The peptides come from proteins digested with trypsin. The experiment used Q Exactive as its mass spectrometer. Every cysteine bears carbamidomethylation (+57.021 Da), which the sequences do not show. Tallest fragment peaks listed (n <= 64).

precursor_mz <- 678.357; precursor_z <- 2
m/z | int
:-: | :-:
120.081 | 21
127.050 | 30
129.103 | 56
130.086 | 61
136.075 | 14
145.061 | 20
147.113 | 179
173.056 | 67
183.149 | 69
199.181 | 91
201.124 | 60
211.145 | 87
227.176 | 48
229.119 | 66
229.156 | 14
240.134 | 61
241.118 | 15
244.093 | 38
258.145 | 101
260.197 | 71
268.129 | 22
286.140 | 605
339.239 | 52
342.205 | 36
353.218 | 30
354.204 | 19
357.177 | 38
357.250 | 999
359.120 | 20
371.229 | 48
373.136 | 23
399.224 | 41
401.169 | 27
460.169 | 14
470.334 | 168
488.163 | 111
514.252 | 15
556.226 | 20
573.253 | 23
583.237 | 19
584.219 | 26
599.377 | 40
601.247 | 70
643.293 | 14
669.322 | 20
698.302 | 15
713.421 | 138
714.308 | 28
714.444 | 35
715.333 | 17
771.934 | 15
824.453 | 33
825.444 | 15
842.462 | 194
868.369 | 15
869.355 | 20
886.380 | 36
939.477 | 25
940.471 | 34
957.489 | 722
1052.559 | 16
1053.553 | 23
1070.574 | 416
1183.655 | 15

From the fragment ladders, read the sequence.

The uncharged mass of the precursor at m/z 678.357 (2+) is 1354.699 Da.

y series read C-terminus first; origin at water plus a proton (19.018):
y1 147.113: +128.095 = K
y2 260.197: +113.084 = L/I
y3 357.250: +97.053 = P
y4 470.334: +113.084 = L/I
y5 599.377: +129.043 = E
y6 713.421: +114.044 = N
y7 842.462: +129.041 = E
y8 957.489: +115.027 = D
y9 1070.574: +113.085 = L/I
y10 1183.655: +113.081 = L/I
From the last y ion to the intact peptide (MH+): 172.05 = a gap that could be D + G

b series, N-terminal residue first, counted from a proton (1.007):
b2 173.056: +172.049 = a gap that could be D + G
b3 286.140: +113.084 = L/I
b4 399.224: +113.084 = L/I
b5 514.252: +115.028 = D
b6 643.293: +129.041 = E
b8 886.380: +243.087 = a gap that could be D + Q, or E + N, or G + W

That gives [172.049 Da]LLDENELPLK; these steps do not settle the rest. Any L could be I.

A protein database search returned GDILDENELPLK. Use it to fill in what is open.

The gap of 172.049 is GD, calculated 172.048.
The whole peptide comes to 1354.698 Da, against 1354.699 measured.

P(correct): 0.99
Fragment assignments:
mz,ion
129.103,y1-H2O+
130.086,y1-NH3+
145.061,a2+
147.113,y1+
173.056,b2+
183.149,int(LP-CO)
199.181,int(IL-CO)
201.124,int(DI-CO)
211.145,int(LP)
227.176,int(IL)
229.119,int(DI)
244.093,int(EN)
258.145,a3+
260.197,y2+
268.129,b3-H2O+
286.140,b3+
339.239,y3-H2O+
342.205,int(DIL)
357.177,int(NEL)
357.250,y3+
359.120,int(DEN)
371.229,a4+
373.136,int(ENE)
399.224,b4+
470.334,y4+
488.163,int(DENE)
514.252,b5+
599.377,y5+
643.293,b6+
713.421,y6+
824.453,y7-H2O+
825.444,y7-NH3+
842.462,y7+
868.369,b8-H2O+
869.355,b8-NH3+
886.380,b8+
939.477,y8-H2O+
940.471,y8-NH3+
957.489,y8+
1052.559,y9-H2O+
1053.553,y9-NH3+
1070.574,y9+
1183.655,y10+